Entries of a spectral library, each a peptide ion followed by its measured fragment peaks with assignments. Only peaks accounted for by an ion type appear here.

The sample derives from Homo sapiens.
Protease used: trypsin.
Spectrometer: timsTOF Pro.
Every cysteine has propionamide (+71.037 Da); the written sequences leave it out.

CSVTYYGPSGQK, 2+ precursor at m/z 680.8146
[
234.094 ... 28% "a2"
332.190 ... 22% "y3"
343.143 ... 27% "b3-H2O"
462.205 ... 27% "b4"
499.255 ... 16% "y5-NH3"
516.280 ... 35% "y5"
555.290 ... 20% "y6-H2O"
573.298 ... 100% "y6"
672.310 ... 19% "precursor-NH3^2+"
736.363 ... 73% "y7"
899.425 ... 36% "y8"
982.457 ... 22% "y9-H2O"
1000.473 ... 76% "y9"
1099.544 ... 45% "y10"
1186.563 ... 38% "y11"
]
Chance of being right: 99%